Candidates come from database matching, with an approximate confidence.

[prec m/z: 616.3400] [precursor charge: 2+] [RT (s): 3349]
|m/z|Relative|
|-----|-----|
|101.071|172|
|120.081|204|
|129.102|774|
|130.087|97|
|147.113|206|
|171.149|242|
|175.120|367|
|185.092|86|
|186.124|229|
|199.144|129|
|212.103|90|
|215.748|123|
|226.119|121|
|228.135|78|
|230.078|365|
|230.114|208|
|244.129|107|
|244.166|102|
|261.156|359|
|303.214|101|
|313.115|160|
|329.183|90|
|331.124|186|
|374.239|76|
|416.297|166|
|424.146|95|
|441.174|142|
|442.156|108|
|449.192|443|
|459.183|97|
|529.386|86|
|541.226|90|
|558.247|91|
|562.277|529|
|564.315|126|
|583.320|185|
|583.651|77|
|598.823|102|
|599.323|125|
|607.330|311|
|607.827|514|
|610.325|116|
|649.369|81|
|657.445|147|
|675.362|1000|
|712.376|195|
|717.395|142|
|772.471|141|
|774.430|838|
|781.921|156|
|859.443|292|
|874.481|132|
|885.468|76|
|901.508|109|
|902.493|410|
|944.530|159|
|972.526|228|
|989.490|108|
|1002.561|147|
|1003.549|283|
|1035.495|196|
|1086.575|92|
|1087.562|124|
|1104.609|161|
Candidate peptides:
1. QTTEDQILKR (near certain, 99%)
Chemical formula: C51H90N16O19
Backbone bonds with an ion: 8 of 9
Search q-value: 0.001
Termini: one end was not made by the enzyme
Peaks accounted for:
175.120: y1
303.214: y2
416.297: y3
529.386: y4
657.445: y5
772.471: y6
901.508: y7
1002.561: y8
230.114: b2
1086.575: y9-17
212.103: b2-18
101.071: a1
607.330: precursor-18(2+)
607.827: precursor-17(2+)

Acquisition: The sample under study is from Mus musculus. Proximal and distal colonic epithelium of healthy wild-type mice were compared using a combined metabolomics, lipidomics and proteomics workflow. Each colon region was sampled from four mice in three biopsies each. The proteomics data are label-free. Sample conditions: genotype: wild type; health: healthy. Cleavage enzyme: trypsin. The peptide ions were fragmented by HCD; the mass spectrometer was Q Exactive HF-X.